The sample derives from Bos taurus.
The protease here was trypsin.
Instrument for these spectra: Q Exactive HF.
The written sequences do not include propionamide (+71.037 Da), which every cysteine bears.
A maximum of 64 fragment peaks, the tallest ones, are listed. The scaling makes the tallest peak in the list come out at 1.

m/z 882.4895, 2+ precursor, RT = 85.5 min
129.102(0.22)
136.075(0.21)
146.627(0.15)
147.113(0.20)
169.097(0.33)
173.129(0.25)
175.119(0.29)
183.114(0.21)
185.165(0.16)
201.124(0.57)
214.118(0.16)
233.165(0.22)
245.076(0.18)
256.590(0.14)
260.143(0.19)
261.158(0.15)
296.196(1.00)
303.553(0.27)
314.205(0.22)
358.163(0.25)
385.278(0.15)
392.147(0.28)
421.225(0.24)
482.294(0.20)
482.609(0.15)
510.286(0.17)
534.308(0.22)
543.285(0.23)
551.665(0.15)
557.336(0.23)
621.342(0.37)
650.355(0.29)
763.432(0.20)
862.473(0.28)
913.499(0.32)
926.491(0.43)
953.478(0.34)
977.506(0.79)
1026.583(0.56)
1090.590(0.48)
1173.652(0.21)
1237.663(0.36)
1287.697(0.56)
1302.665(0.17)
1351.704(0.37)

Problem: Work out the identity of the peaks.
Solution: 175.119: y1; 421.225: y3; 534.308: y4; 621.342: y5; 862.473: y7; 977.506: y8; 1090.590: y9; 1237.663: y10; 1351.704: y11; 201.124: b2; 314.205: b3; 183.114: b2-H2O; 296.196: b3-H2O; 510.286: b5-NH3; 173.129: a2; 214.118: internal VN; 233.165: internal FL-CO; 261.158: internal FL

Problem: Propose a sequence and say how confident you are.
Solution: ISIVNFLDQLSLVM[Oxidation]R (confidence 0.99)

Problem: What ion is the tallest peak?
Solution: That's b3-H2O at m/z 296.196, in other words the first 3 residues (ISI), charge 1+ after loss of water.

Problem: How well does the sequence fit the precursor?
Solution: Compared with the calculated m/z (882.4898), the error amounts to -0.4 ppm.

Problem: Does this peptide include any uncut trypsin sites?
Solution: None present.

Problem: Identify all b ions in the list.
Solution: b2 and b3.